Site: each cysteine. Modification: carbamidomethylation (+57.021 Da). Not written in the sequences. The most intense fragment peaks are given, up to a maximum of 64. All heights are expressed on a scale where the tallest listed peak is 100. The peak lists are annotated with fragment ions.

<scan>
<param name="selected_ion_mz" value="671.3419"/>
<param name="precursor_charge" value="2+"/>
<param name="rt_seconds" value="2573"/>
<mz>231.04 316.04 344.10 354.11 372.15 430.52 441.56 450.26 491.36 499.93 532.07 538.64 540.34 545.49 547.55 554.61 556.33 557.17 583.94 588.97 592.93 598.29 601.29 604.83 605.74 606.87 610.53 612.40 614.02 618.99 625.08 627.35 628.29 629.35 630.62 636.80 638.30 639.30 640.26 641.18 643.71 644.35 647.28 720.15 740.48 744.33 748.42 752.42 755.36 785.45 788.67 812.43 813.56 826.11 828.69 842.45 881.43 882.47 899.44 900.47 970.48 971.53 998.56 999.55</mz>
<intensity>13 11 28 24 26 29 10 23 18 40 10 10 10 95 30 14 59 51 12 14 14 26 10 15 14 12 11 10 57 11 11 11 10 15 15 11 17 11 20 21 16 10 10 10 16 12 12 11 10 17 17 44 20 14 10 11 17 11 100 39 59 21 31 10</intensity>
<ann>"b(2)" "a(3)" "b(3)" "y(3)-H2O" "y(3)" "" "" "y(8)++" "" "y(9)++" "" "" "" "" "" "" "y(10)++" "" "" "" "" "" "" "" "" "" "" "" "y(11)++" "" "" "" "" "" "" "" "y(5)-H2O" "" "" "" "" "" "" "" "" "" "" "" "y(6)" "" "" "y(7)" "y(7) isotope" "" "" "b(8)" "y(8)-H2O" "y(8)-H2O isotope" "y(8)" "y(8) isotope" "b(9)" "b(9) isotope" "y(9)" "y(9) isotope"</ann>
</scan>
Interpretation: DDIVSGVRKHSE
P(correct): 99%
Modifications: none; Share of listed intensity explained: 49%; Cleavages seen: 8 of 11; From protein: T-complex protein 1 subunit gamma (cct3, O74341); Protein positions: 517-528; Organism: Schizosaccharomyces pombe; Observed mass: 1340.669 Da

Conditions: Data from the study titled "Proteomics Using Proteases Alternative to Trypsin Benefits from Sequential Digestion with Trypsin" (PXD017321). Species: Schizosaccharomyces pombe OY26. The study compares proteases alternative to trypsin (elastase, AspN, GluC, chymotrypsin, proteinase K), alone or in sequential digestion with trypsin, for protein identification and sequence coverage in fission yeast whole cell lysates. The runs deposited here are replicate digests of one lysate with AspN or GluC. The sample: strain: oy26; material: whole cell lysate; extract: in-gel digest with AspN. The digest was prepared with Asp-N. How were the spectra acquired? On LTQ Orbitrap Elite, using CID. MS2 resolution: low (0.5 m/z tolerance).